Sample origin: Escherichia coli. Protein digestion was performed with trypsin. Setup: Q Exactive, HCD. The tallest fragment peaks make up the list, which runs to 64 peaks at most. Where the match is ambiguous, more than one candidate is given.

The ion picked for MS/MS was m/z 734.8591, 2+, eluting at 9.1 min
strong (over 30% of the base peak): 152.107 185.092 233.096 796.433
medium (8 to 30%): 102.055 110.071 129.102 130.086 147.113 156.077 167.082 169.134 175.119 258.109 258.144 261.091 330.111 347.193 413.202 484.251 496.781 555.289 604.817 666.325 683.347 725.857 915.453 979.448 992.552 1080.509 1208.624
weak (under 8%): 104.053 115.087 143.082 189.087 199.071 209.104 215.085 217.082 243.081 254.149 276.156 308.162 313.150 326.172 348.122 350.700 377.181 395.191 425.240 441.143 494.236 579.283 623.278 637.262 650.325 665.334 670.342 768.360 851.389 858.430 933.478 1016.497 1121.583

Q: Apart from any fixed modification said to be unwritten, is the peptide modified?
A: Yes, the following: crotonylation on K5.

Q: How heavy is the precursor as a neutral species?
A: 1467.704 Da, calculated as (m/z − 1.00728) × 2.

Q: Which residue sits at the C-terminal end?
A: That is lysine (K).

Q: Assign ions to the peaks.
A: y1 +K = 147.113; y2 +E = 276.156; y3 +A = 347.193; y4 +H = 484.251; y5 +A = 555.289; y6 +Q = 683.347; y7 +L = 796.433; y8 +K(cr) = 992.552; y8++ = 496.781; y9 +E = 1121.583; y10 +S = 1208.624; y10++ = 604.817; y11++ +M = 670.342; b2 +EM = 261.091; b3 +S = 348.122; y1-H2O = 129.102; y1-NH3 = 130.086; y2-H2O = 258.144; y6-H2O = 665.334; y6-NH3 = 666.325; b2-H2O = 243.081; b3-H2O = 330.111; b6-H2O = 768.360; a1 = 102.055; a2 = 233.096; p-H2O++ = 725.857; internal SE-CO = 189.087; internal SE-H2O = 199.071; internal AH = 209.104; internal SE = 217.082; internal EK(cr)-H2O = 308.162; internal EK(cr) = 326.172; internal SEK(cr)-H2O = 395.191; internal SEK(cr) = 413.202; imm(M) = 104.053; imm(H) = 110.071

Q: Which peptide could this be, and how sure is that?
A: EMSEK(cr)LQAHAEK
Certainty: 99%

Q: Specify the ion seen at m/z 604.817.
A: The peak at m/z 604.817 is the ion y10++, which here means the last 10 residues (SEKLQAHAEK), charge 2+.